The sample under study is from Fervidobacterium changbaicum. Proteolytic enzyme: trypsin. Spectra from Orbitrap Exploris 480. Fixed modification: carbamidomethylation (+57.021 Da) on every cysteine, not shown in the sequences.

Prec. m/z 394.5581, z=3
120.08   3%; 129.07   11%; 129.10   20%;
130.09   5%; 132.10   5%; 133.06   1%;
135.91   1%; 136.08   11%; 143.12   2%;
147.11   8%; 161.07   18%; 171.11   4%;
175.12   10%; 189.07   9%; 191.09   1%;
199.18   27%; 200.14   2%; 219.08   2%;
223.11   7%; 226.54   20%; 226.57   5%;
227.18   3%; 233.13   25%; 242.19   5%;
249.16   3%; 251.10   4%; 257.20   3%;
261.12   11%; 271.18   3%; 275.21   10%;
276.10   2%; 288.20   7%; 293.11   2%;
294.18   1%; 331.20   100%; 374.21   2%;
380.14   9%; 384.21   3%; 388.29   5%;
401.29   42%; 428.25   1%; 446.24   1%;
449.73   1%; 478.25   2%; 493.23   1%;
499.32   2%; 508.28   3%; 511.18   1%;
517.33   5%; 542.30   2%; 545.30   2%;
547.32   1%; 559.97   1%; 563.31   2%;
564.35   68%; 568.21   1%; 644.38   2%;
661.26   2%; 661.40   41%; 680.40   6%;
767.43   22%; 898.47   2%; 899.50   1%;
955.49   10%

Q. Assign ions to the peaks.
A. [(199.18, "a2"), (767.43, "y6"), (129.10, "y1-H2O"), (136.08, "Y immonium"), (275.21, "y2"), (955.49, "y8"), (380.14, "internal SYE"), (147.11, "y1"), (680.40, "y5"), (130.09, "y1-NH3"), (517.33, "y4"), (388.29, "y3"), (227.18, "b2"), (384.21, "y6 2+"), (257.20, "y2-H2O"), (478.25, "y8 2+"), (898.47, "y7"), (276.10, "internal GMS"), (499.32, "y4-H2O"), (493.23, "internal SYEI"), (449.73, "y7 2+")]

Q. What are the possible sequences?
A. IIGMSYEIKK
Match confidence: 99%